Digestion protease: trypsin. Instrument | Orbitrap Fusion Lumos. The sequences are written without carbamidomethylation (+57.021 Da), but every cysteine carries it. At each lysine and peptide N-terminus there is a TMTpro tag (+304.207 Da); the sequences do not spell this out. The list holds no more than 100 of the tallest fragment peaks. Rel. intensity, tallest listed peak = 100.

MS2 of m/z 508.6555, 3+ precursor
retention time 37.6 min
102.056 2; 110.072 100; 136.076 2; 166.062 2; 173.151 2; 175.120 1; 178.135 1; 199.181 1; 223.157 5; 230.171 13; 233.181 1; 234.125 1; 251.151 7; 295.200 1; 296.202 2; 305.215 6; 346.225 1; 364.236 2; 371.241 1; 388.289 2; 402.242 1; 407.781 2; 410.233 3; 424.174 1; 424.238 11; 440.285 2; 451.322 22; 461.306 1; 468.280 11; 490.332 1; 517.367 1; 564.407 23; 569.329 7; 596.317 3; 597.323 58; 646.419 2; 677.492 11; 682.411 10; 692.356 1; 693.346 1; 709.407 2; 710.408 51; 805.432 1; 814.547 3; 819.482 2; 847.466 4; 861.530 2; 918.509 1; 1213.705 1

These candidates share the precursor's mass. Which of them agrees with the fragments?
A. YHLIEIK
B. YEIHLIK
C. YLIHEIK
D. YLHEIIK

Chosen: B (YEIHLIK). Matches among the b and y ions: 3 for A, 10 for B, 3 for C and 6 for D.

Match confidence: near certain
Ion assignments:
ion	m/z
imm. H	110.072
b2	597.323
b3	710.408
y2	564.407
y1	451.322
y3	677.492
b4^2	424.238
b1	468.280
a3	682.411
a2	569.329
internal-IH	251.151
intact tag	305.215
internal-IH-CO	223.157
b4	847.466
y4	814.547
imm. E	102.056
a1	440.285
internal-IHL	364.236
y4^2	407.781
imm. Y	136.076